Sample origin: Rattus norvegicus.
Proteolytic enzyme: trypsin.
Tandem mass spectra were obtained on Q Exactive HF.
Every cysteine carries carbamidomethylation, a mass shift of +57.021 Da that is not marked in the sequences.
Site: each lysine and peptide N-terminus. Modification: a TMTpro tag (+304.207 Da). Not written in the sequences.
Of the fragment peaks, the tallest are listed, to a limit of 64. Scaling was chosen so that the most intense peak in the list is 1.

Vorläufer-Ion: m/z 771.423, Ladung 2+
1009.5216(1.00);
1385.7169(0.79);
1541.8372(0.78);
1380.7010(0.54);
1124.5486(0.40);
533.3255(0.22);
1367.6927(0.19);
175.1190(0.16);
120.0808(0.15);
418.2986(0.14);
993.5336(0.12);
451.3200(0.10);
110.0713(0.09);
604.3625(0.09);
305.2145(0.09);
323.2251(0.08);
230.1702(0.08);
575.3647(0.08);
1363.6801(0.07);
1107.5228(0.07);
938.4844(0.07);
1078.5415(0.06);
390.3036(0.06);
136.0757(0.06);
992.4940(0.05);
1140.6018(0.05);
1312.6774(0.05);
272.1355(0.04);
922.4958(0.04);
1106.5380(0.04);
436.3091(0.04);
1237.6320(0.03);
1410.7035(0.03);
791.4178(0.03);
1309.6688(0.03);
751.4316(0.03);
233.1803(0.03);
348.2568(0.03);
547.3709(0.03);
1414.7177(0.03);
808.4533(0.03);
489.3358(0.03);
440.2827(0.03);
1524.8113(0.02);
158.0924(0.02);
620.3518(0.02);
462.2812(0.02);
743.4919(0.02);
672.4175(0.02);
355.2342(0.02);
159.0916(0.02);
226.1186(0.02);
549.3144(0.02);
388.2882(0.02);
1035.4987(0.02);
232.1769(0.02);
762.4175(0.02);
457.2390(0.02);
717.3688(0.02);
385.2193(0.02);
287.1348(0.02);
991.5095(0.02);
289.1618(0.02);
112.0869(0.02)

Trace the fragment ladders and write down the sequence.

From precursor m/z 771.423 and charge 2+, the neutral mass comes to 1540.831 Da.

y series | from C-terminus | start H2O + H+ (19.018):
y1 175.1190: +156.1012 = R
y2 289.1618: +114.0428 = N
y4 549.3144: +260.1526 = a gap, perhaps F + L/I
y5 620.3518: +71.0374 = A
y7 791.4178: +171.0660 = a gap, perhaps G + N
y8 938.4844: +147.0666 = F
y9 1009.5216: +71.0372 = A
y10 1124.5486: +115.0270 = maybe D
Delta (MH+ - last y): 417.29 = L/I with the terminal +304.21

b-ion series, N-terminus onward, starting at 1.007 (a proton):
b1 418.2986: +417.2913 = L/I with the terminal +304.21
b2 533.3255: +115.0269 = maybe D
b3 604.3625: +71.0370 = A
b4 751.4316: +147.0691 = F
b5 808.4533: +57.0217 = G
b6 922.4958: +114.0425 = N
b7 993.5336: +71.0378 = A
b8 1140.6018: +147.0682 = F
From the final b ion to the whole peptide (MH+ minus water): 383.23 = a gap that this step does not resolve

Across the two ladders, b 1140.6018 to the complement of y 289.1618: 113.08 = L/I

Reading, N- to C-terminus: L[gap 115.0269]AFGNAFLNR (unresolved stretches are given as masses). I and L are not distinguished.

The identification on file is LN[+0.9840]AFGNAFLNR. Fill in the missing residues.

115.0269 Da is N[+0.9840], whose residues add up to 115.027.
Calculated mass 1540.832 Da; observed 1540.831 Da.

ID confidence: 99%
Peaks accounted for: imm(R-NH3) at 112.0869, imm(F) at 120.0808, y1-NH3 at 158.0924, y1 at 175.1190, y2-NH3 at 272.1355, y2 at 289.1618, tag ion at 305.2145, y3-NH3 at 385.2193, a1 at 390.3036, b1 at 418.2986, b2 at 533.3255, y4 at 549.3144, b3 at 604.3625, y5 at 620.3518, y6-NH3 at 717.3688, b4 at 751.4316, parent-H2O++ at 762.4175, y7 at 791.4178, b5 at 808.4533, b6 at 922.4958, y8 at 938.4844, y9-NH3 at 992.4940, b7 at 993.5336, y9 at 1009.5216, y10-NH3 at 1107.5228, y10 at 1124.5486, b8 at 1140.6018, parent at 1541.8372